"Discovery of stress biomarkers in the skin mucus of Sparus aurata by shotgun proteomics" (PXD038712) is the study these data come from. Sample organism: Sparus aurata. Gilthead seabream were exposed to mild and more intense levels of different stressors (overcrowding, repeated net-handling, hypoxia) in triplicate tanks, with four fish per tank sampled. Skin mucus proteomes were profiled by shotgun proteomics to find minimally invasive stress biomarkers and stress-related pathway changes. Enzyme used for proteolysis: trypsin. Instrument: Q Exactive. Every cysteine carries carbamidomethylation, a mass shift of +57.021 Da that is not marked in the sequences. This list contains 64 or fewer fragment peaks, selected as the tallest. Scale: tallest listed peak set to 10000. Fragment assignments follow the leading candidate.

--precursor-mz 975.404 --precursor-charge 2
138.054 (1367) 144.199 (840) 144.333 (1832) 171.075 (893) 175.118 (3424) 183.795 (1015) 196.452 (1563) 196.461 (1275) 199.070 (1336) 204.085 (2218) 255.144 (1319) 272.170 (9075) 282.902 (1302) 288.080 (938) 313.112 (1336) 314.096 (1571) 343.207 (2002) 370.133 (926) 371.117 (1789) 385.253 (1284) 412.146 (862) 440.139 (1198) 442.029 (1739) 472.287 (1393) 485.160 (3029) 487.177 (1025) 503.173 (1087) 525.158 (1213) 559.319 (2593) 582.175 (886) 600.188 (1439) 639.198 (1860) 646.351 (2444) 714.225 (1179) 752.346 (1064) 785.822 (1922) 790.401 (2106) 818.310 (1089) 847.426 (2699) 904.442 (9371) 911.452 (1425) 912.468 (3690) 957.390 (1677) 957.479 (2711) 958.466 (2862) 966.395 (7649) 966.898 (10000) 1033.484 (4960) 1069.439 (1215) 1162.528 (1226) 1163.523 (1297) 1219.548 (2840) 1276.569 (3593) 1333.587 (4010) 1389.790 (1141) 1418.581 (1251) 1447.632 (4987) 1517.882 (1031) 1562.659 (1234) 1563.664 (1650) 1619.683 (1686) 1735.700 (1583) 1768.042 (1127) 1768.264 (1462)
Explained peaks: 175.118 (y1 +R), 272.170 (y2 +P), 385.253 (y3 +L), 472.287 (y4 +S), 559.319 (y5 +S), 646.351 (y6 +S), 790.401 (y8 +GS), 847.426 (y9 +G), 904.442 (y10 +G), 1033.484 (y11 +E), 1162.528 (y12 +E), 1219.548 (y13 +G), 1276.569 (y14 +G), 1333.587 (y15 +G), 1447.632 (y17 +GG), 1562.659 (y18 +D), 1619.683 (y19 +G), 503.173 (b5), 255.144 (y2-NH3), 199.070 (b2-NH3), 313.112 (b3-H2O), 314.096 (b3-NH3), 370.133 (b4-H2O), 371.117 (b4-NH3), 485.160 (b5-H2O), 600.188 (b7-NH3), 714.225 (b9-NH3), 966.395 (parent-H2O++), 966.898 (parent-NH3++), 288.080 (int. DGD), 1163.523 (y12 13C), 1563.664 (y18 13C)
Best hit: QSDGDGGGGGEEGGGSSSSLPR [0.99]
Formula: C73H116N26O37; Cleavages seen: 17 of 21; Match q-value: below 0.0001; Source protein: Ataxin 2-like (atxn2l, A0A671VTM2); Species: Sparus aurata; Observed mass: 1948.793 Da; Order not shown by the fragments: Q1-D3, G15-S16